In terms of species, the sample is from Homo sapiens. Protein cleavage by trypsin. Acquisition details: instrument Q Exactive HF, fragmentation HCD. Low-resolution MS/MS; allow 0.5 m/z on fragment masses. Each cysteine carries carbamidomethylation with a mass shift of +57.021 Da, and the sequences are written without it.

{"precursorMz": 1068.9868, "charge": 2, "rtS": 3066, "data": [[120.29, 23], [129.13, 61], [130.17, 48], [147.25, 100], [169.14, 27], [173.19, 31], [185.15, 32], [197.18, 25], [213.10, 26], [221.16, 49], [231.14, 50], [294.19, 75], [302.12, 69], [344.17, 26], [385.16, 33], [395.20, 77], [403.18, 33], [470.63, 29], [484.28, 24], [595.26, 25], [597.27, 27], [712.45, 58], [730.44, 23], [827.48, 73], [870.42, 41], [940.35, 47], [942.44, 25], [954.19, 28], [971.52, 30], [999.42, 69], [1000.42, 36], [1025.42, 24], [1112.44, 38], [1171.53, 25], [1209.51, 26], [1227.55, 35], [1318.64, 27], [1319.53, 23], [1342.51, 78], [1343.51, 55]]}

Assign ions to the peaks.
F immonium at 120.29; y1-H2O+ at 129.13; y1+ at 147.25; b2-H2O+ at 213.10; b2+ at 231.14; y2+ at 294.19; b3+ at 302.12; b4-H2O+ at 385.16; y3+ at 395.20; b4+ at 403.18; y5+ at 595.26; b8+ at 870.42; y17++ at 954.19; b9+ at 999.42; b9+ 13C at 1000.42; b11-H2O+ at 1209.51; b11+ at 1227.55; b12+ at 1342.51; b12+ 13C at 1343.51

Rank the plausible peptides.
DDATPVRDEPMDAESITFK (0.99)

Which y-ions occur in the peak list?
y1, y2, y3, y5 and y17.

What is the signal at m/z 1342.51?
The peak at m/z 1342.51 is the ion b12+, which here means the first 12 residues (DDATPVRDEPMD), charge 1+.